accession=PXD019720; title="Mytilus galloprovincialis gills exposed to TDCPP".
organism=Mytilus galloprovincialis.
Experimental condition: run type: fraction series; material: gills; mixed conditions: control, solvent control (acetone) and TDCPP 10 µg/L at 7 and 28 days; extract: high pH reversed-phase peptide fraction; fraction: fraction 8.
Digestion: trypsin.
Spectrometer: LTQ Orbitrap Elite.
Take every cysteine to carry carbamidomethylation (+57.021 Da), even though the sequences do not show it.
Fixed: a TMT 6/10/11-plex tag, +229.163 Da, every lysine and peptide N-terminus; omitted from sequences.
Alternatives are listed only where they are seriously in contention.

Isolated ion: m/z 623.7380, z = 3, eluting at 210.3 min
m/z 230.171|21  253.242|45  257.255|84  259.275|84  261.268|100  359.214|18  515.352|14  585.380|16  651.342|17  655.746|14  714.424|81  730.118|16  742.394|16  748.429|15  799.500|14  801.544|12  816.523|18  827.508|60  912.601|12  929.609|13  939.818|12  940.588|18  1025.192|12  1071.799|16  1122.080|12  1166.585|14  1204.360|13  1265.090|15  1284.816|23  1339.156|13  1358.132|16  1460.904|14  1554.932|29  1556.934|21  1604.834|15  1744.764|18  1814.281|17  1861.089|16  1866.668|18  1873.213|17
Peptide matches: {"EILEILINGLKR": 0.99}
Modified residues: only the fixed ones | Formula: C80[13C]8H155N19[15N]2O22 | Calculated mass: 1868.1865 Da | Precursor error: +3.0 ppm | Explained intensity: 31% | Protein's organism: Mytilus galloprovincialis | Neutral mass: 1868.192 Da
Peak labels: tag ion at 230.171; b1 at 359.214; y2-NH3 at 515.352; b3 at 585.380; b4 at 714.424; y5-NH3 at 799.500; y5 at 816.523; b5 at 827.508; a6 at 912.601; y6 at 929.609; b6 at 940.588; y9 at 1284.816